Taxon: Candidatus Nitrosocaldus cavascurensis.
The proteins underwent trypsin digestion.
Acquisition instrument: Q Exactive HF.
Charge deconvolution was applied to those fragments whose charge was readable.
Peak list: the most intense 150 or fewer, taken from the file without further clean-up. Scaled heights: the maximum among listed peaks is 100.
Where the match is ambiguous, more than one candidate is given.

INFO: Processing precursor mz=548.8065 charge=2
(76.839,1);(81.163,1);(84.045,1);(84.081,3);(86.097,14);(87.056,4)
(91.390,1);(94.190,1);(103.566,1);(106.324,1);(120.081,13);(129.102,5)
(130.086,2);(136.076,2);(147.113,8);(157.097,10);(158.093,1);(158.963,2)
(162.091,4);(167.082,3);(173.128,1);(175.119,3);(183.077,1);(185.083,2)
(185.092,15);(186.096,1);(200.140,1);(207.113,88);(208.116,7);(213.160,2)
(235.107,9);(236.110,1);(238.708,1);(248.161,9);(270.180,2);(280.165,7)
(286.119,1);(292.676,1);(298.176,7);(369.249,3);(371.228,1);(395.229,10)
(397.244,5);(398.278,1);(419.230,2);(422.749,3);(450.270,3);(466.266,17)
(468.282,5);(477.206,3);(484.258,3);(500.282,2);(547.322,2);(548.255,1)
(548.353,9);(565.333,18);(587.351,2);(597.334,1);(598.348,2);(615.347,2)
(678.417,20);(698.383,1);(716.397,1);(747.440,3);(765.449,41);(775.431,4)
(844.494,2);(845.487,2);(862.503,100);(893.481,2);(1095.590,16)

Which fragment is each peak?
147.113 is y1 +K; 248.161 is y2 +T; 395.229 is y3 +F; 466.266 is y4 +A; 565.333 is y5 +V; 678.417 is y6 +I; 765.449 is y7 +S; 862.503 is y8 +P; 235.107 is b2 +SF; 129.102 is y1-H2O; 130.086 is y1-NH3; 747.440 is y7-H2O; 844.494 is y8-H2O; 422.749 is y8-H2O 2+; 207.113 is a2; 157.097 is internal PS-CO; 167.082 is internal PS-H2O; 185.092 is internal PS; 213.160 is internal IV; 280.165 is internal PSI-H2O; 298.176 is internal PSI; 371.228 is internal SIVA; 397.244 is internal PSIV; 419.230 is internal VAFT; 468.282 is internal PSIVA; 615.347 is internal PSIVAF; 84.081 is imm K-NH3; 86.097 is imm L/I; 120.081 is imm F; 186.096 is internal PS 13C; 208.116 is a2 13C; 236.110 is b2 13C

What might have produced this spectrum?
{"SFPSIVAFTK": "secure"}